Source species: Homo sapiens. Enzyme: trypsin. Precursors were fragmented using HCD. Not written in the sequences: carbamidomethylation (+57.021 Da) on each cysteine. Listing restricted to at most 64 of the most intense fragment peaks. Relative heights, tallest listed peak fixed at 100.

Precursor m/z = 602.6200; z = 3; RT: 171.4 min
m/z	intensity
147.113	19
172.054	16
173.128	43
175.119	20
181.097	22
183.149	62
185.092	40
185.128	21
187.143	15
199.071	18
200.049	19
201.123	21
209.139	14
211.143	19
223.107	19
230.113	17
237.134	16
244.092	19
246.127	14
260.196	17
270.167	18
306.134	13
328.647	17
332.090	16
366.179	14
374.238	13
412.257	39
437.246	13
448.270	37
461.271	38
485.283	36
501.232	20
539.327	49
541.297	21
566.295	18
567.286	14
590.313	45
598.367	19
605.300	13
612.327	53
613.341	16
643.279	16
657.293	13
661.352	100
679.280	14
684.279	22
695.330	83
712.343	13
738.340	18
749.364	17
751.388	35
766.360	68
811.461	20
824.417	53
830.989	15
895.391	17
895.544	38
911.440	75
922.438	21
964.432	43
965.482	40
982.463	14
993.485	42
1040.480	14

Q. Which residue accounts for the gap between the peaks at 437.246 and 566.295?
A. The interval measures 129.049 and matches glutamine (Q) with deamidation, residue mass 129.043.

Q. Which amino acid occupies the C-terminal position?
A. That is lysine (K).

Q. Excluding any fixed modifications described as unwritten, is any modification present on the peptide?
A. Yes. Mods: deamidation on Q5.

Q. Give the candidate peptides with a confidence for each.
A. HVSIQ[Deamidated]EAESYAESVGAK (high, 90%)

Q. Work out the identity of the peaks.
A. 147.113 -> y1, 201.123 -> y2-NH3, 209.139 -> a2, 237.134 -> b2, 374.238 -> y4, 437.246 -> b4, 461.271 -> y5, 566.295 -> b5, 590.313 -> y6, 661.352 -> y7, 695.330 -> b6, 766.360 -> b7, 824.417 -> y8, 911.440 -> y9, 964.432 -> b9-H2O, 982.463 -> b9, 1040.480 -> y10